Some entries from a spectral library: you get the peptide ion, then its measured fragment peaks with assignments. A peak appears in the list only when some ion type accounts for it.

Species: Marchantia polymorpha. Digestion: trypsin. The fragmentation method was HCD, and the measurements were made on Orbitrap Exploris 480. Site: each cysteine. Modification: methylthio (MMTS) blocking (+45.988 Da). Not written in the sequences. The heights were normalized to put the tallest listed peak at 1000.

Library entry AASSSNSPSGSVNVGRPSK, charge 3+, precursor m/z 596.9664
[129.102,89] "y1-H2O",[131.081,46] "AS-CO internal",[143.081,746] "b2",[147.076,116] "SS-CO internal",[147.112,104] "y1",[157.061,84] "SS-H2O internal",[157.097,104] "y3-H2O++",[159.076,116] "AS internal",[175.071,139] "SS internal",[185.091,173] "SP internal"
[202.082,201] "SN internal",[212.103,64] "b3-H2O",[230.113,147] "b3",[271.103,45] "SSN-H2O internal",[289.114,88] "SSN internal",[299.134,94] "b4-H2O",[329.146,60] "SPSG internal",[331.198,147] "y3",[376.146,92] "SSSN internal",[379.221,56] "y7++"
[428.753,57] "y8++",[487.297,49] "y4",[500.780,55] "y10++",[544.320,432] "y5",[583.818,47] "y12-H2O++",[584.312,59] "y12-NH3++",[592.822,1000] "y12++",[627.332,106] "y13-H2O++",[636.337,427] "y13++",[643.387,220] "y6"
[684.851,71] "y14-NH3++",[693.359,131] "y14++",[728.365,120] "y15-NH3++",[736.873,168] "y15++",[740.403,55] "y7-NH3",[757.431,566] "y7",[771.386,47] "y16-H2O++",[771.885,64] "y16-NH3++",[780.390,208] "y16++",[814.903,57] "y17-H2O++"
[815.398,94] "y17-NH3++",[823.908,244] "y17++",[856.502,135] "y8",[943.523,102] "y9",[1000.551,230] "y10",[1070.566,49] "y11-NH3",[1087.585,262] "y11",[1166.628,45] "y12-H2O",[1184.636,696] "y12",[1271.669,88] "y13"
Confidence in the match: 99%